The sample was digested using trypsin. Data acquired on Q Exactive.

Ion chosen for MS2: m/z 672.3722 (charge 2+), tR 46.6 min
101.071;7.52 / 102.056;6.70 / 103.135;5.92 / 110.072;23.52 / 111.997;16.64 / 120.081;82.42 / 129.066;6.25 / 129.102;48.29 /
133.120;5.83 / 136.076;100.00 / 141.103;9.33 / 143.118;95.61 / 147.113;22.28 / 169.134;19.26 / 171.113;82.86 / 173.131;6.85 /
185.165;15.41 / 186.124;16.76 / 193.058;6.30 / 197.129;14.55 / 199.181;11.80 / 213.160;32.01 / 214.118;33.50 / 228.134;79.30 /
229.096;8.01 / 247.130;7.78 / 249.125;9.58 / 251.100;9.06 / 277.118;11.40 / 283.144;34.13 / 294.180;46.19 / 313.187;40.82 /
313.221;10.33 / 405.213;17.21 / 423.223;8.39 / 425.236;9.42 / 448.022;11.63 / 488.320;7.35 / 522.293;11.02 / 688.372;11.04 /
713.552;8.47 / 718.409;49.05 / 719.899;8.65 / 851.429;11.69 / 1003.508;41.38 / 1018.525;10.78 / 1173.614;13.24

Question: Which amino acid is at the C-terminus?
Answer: K = lysine.

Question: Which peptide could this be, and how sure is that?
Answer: VAGLGNNPVVEFK
Est. probability: 0.99

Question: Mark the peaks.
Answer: internal AG-CO 101.07, imm(E) 102.06, imm(F) 120.08, internal AG 129.07, y1-H2O 129.10, a2 143.12, y1 147.11, internal PV-CO 169.13, b2 171.11, internal PV 197.13, b3 228.13, internal EF-CO 249.13, internal EF 277.12, y2 294.18, y3-H2O 405.21, y3 423.22, internal PVVE 425.24, y4 522.29, y6 718.41, y9 1003.51, y11 1173.61

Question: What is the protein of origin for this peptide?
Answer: Dentilisin component prtP like protein (prtP, S6A8U2, Treponema pedis), residues 543 to 555.

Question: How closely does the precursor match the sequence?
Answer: The m/z calculates to 672.3695, so the error is +4.0 ppm.

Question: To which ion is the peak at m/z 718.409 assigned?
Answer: m/z: 718.409 | Ion: y6 | Description: the last 6 residues (PVVEFK), charge 1+